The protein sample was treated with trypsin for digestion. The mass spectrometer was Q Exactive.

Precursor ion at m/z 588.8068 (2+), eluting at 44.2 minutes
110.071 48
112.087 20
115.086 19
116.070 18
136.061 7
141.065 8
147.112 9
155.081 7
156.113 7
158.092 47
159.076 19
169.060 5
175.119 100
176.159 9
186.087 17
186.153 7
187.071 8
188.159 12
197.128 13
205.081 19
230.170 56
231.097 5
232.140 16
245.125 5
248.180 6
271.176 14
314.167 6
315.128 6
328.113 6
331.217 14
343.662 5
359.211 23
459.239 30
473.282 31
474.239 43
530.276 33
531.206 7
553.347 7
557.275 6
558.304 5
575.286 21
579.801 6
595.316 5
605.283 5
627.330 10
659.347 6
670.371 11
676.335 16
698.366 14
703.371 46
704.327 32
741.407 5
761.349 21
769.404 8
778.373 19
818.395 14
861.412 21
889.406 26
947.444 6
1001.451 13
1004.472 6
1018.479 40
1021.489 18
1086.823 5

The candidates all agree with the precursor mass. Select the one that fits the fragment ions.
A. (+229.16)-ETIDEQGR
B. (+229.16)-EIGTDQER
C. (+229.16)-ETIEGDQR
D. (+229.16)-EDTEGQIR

Answer: D

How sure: 99%
Identified fragments: {"112.087": "imm R-NH3", "158.092": "y1-NH3", "159.076": "int. EG-CO", "169.060": "int. EG-H2O", "175.119": "y1", "186.087": "int. GQ", "187.071": "int. EG", "230.170": "intact tag", "231.097": "int. TE", "271.176": "y2-NH3", "315.128": "int. EGQ", "331.217": "a1", "359.211": "b1", "473.282": "y4", "474.239": "b2", "557.275": "b3-H2O", "575.286": "b3", "579.801": "parent-H2O(2+)", "676.335": "a4", "703.371": "y6", "704.327": "b4", "761.349": "b5", "818.395": "y7", "861.412": "a6", "889.406": "b6"}